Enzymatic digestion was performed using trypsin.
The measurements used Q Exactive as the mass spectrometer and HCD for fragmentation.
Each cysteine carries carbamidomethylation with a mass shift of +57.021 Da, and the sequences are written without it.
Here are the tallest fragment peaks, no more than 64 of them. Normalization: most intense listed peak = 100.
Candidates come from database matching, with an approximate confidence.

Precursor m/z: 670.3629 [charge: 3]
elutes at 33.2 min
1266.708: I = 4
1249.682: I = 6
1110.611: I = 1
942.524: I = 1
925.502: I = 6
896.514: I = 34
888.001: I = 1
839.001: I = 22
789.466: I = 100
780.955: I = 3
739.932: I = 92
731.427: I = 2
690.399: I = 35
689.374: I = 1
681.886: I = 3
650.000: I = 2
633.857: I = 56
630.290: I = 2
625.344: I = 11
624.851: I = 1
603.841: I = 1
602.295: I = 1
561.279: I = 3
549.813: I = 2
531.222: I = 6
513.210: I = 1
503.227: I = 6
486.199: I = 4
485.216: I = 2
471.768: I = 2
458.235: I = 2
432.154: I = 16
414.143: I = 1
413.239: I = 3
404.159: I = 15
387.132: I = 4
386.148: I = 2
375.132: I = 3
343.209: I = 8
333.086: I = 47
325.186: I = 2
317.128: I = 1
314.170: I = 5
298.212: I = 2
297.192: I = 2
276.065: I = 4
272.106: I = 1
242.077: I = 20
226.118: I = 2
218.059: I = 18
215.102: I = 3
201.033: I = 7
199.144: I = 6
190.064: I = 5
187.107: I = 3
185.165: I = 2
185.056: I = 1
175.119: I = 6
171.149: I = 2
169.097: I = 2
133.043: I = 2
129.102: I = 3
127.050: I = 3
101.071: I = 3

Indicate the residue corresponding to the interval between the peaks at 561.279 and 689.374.
It works out to 128.095, which fits lysine (K) (residue mass 128.095).

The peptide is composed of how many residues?
It contains 19 residues.

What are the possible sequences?
GCDVVVIPAGVPRKPGMTR
Probability: 99%

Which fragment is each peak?
133.043 → imm. C(cam)
169.097 → int(PA)
171.149 → int(VV-CO)
175.119 → y(1)
187.107 → int(DV-CO)
190.064 → a(2)
199.144 → int(VV)
215.102 → int(DV)
218.059 → b(2)
226.118 → int(PAG)
276.065 → int(CD)
298.212 → int(VVV)
314.170 → int(DVV)
325.186 → int(PAGV)
333.086 → b(3)
375.132 → int(CDV)
404.159 → a(4)
413.239 → int(DVVV)
414.143 → b(4)-H2O
432.154 → b(4)
471.768 → y(8)++
503.227 → a(5)
513.210 → b(5)-H2O
531.222 → b(5)
549.813 → y(10)++
561.279 → y(5)
602.295 → a(6)
624.851 → y(12)-H2O++
625.344 → y(12)-NH3++
630.290 → b(6)
633.857 → y(12)++
681.886 → y(13)-NH3++
689.374 → y(6)
690.399 → y(13)++
731.427 → y(14)-NH3++
739.932 → y(14)++
780.955 → y(15)-NH3++
789.466 → y(15)++
839.001 → y(16)++
888.001 → y(17)-NH3++
896.514 → y(17)++
925.502 → y(8)-NH3
942.524 → y(8)
1249.682 → y(12)-NH3
1266.708 → y(12)